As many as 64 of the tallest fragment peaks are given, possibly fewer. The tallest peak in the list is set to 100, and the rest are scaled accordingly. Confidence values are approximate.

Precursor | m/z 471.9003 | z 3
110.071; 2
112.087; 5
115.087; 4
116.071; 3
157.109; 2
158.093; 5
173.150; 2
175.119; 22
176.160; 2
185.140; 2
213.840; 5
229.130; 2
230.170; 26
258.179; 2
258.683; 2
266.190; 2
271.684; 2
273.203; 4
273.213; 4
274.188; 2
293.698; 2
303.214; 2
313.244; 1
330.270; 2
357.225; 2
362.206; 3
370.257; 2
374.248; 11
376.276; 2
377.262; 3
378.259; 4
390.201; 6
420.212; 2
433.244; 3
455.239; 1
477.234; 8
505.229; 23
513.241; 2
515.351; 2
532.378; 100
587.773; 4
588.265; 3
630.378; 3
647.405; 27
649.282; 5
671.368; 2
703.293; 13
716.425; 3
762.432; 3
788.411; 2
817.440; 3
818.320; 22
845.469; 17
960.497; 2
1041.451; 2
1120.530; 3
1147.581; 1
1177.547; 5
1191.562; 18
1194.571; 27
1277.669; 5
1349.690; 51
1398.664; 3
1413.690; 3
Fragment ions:
* 175.12 = y1 +R
* 532.38 = y2 +K(tmt)
* 647.41 = y3 +D
* 762.43 = y4 +D
* 455.24 = y5^2+ +M(ox)
* 390.20 = b1 +(tmt)-C(cam)
* 505.23 = b2 +D
* 157.11 = y1-H2O
* 158.09 = y1-NH3
* 515.35 = y2-NH3
* 258.18 = y2-NH3^2+
* 630.38 = y3-NH3
* 845.47 = y5-CH4SO
* 960.50 = y6-CH4SO
* 588.27 = b3-CH4SO
* 703.29 = b4-CH4SO
* 818.32 = b5-CH4SO
* 362.21 = a1
* 477.23 = a2
* 1413.69 = precursor
* 112.09 = immonium R-NH3
* 230.17 = tag ion
Sequence: (tmt)-C(cam)DM(ox)DDK(tmt)R, probability 99%
Modified residues: a TMT 6/10/11-plex tag on the N-terminus, carbamidomethylation on C1, oxidation on M3 and a TMT 6/10/11-plex tag on K6; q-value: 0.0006; From protein: Ras-related protein Rab-10 (RAB10, P61026); Protein's organism: Homo sapiens; Precursor neutral mass: 1412.679 Da; Order not fixed by the main ion series: none

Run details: Sample source (organism): Homo sapiens. The sample: material: esophageal biopsy; multiplexed: Barrett's esophagus, paired adjacent normal and non-Barrett's control biopsies. Proteins were digested with trypsin. The peptides were measured on Q Exactive HF-X. Processing: isotope clusters collapsed and converted to charge 1; other peaks left as measured.